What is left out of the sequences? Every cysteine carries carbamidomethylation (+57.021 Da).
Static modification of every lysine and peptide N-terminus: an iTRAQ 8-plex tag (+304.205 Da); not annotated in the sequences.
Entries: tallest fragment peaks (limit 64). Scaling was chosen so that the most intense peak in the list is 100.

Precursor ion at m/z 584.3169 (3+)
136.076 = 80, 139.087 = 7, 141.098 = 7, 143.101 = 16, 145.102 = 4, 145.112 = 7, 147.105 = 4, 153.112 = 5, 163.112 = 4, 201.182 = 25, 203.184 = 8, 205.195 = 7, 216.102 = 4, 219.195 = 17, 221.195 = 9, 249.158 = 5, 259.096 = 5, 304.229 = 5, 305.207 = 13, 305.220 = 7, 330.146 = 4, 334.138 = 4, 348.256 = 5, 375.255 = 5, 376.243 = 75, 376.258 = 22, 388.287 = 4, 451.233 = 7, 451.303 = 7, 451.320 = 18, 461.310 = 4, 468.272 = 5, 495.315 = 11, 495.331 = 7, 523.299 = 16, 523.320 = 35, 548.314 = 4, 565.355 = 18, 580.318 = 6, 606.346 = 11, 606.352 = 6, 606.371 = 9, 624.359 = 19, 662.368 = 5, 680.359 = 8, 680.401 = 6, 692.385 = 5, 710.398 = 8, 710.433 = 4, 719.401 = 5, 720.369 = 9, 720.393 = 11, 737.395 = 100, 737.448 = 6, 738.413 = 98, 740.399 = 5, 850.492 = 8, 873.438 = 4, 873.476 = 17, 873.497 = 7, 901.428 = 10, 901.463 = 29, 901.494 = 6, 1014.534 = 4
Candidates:
1. AFTNYLGDNK, probability 99%
Formula: C65[13C]14H123N19[15N]2O23
Theoretical neutral mass: 1749.9511 Da
Error: -12.7 ppm
Matched intensity: 62%
Backbone bonds with an ion: 9 of 9
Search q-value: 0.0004
Neutral mass: 1749.929 Da
Peak identities:
- y1+, 451.32
- y2+, 565.36
- y3+, 680.40
- y4+, 737.40
- y5+, 850.49
- b1+, 376.24
- b2+, 523.32
- b3+, 624.36
- b4+, 738.41
- b5+, 901.46
- b6+, 1014.53
- y3-H2O+, 662.37
- y4-H2O+, 719.40
- y4-NH3+, 720.37
- b3-H2O+, 606.35
- b4-H2O+, 720.39
- a1+, 348.26
- a2+, 495.33
- a5+, 873.48
- immonium Y, 136.08

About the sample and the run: Species of origin: Arachis hypogaea. Sample conditions: run type: fraction series; material: shell; extract: high-pH reversed-phase peptide fraction; itraq channels: mixed treatment conditions. The digesting enzyme was trypsin. The instrument used was TripleTOF 5600.